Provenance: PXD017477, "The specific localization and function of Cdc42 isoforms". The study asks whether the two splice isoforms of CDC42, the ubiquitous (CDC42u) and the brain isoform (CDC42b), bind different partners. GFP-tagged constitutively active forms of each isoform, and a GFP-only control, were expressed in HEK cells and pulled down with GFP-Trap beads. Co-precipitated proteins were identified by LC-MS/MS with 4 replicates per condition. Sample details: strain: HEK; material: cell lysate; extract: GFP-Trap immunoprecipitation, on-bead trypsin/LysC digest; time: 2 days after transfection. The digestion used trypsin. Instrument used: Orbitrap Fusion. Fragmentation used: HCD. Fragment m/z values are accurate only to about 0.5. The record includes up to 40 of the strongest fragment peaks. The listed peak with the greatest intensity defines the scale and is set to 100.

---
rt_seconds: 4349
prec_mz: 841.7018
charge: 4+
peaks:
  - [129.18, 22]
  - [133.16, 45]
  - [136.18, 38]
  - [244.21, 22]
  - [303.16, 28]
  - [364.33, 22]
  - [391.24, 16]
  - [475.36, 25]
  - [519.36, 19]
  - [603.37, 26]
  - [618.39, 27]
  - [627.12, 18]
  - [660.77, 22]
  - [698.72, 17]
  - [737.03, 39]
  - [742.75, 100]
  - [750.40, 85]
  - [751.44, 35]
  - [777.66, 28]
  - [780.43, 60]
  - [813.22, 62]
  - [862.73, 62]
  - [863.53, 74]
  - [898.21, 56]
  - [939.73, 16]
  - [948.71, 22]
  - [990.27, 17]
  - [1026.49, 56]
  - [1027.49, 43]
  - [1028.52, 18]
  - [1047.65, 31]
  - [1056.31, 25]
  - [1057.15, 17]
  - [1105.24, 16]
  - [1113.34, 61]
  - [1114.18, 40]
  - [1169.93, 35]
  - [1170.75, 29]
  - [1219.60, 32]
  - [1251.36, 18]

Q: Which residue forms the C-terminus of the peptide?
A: Asparagine, written N.

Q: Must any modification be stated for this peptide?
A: Negative.

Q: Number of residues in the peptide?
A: Peptide length = 29 residues.

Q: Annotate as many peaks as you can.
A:
133.16: y1
136.18: imm Y
364.33: b3
475.36: y4
519.36: b5-NH3
603.37: y5
742.75: b20+++
750.40: y6
751.44: y6 isotope
777.66: b13++
780.43: b21+++
813.22: b14++
862.73: b15++
863.53: y7
898.21: b16++
939.73: b17-H2O++
948.71: b17++
990.27: b18-H2O++
1026.49: y8
1027.49: y8 isotope
1056.31: b19++
1113.34: b20++
1169.93: b21++
1251.36: b22++

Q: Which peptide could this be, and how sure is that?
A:
- ILHTAWHPKENIIAVATTNNLYIFQDKVN (secure)

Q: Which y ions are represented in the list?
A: y1, y4, y5, y6, y7 and y8.

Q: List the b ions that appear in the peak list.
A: b3, b13, b14, b15, b16, b17, b19, b20, b21 and b22.